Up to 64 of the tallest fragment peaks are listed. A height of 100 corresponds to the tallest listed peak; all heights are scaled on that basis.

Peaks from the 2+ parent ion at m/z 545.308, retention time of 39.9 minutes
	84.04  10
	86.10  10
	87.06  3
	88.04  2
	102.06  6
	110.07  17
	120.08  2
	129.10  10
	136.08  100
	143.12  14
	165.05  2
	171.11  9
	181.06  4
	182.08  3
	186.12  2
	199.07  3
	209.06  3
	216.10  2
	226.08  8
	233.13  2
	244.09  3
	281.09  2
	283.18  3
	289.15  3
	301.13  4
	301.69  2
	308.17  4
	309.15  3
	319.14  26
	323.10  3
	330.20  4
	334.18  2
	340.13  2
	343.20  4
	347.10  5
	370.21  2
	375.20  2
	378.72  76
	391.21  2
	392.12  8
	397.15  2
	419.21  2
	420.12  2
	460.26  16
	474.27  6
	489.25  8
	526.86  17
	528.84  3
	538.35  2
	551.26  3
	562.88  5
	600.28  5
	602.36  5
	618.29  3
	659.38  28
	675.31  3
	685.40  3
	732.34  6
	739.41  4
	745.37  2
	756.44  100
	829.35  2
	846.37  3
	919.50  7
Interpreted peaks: 86.10: immonium L/I; 102.06: immonium E; 136.08: immonium Y; 143.12: a2; 171.11: b2; 186.12: GK internal; 283.18: PGK internal; 301.69: y5++; 330.20: y6++; 334.18: b3; 370.21: y7-NH3++; 375.20: y3; 378.72: y7++; 460.26: y8++; 474.27: y4; 538.35: PGKVR internal; 602.36: y5; 659.38: y6; 739.41: y7-NH3; 756.44: y7; 919.50: y8
Assignment: GLYPGKVREA
Estimated confidence: secure, 99%
PTMs: none | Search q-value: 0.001 | Organism: Homo sapiens | Observed mass: 1088.601 Da | Residues the ladder does not order: G1-L2, R8-A10

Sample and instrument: Material from Homo sapiens was analysed. Undigested sample; no protease applied. Measured on orbitrap.